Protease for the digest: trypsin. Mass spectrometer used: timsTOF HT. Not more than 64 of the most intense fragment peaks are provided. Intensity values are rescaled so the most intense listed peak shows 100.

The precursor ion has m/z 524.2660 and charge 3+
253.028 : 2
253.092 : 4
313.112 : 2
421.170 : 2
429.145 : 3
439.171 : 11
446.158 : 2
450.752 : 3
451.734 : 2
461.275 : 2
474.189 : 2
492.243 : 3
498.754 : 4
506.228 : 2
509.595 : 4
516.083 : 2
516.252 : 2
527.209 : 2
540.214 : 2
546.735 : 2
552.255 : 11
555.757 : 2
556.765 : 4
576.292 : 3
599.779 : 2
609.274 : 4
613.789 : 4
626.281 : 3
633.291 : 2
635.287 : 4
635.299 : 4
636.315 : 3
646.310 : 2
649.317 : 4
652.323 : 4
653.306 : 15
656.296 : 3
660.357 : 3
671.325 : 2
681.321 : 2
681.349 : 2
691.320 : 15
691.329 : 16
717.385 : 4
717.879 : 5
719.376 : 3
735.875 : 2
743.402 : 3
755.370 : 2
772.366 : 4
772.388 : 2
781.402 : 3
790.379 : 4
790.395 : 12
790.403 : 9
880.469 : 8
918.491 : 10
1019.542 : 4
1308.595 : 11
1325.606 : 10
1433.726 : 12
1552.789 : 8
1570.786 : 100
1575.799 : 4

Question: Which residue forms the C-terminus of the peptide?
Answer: Lysine, symbol K.

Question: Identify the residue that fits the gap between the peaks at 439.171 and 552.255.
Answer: That is a gap of 113.084, so it matches leucine or isoleucine (L/I) (residue mass 113.084).

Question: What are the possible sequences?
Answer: HDWITKVDDNTVK - 99%

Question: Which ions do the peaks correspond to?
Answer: 461.275 is y4, 576.292 is y5, 691.329 is y6, 790.395 is y7, 918.491 is y8, 1019.542 is y9, 1433.726 is y12, 253.092 is b2, 439.171 is b3, 552.255 is b4, 653.306 is b5, 781.402 is b6, 880.469 is b7, 555.757 is b9++, 1325.606 is b11, 772.388 is y7-H2O, 450.752 is y8-H2O++, 421.170 is b3-H2O, 635.299 is b5-H2O, 1308.595 is b11-NH3, 1570.786 is precursor

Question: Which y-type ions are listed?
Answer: y4, y5, y6, y7, y8, y9 and y12.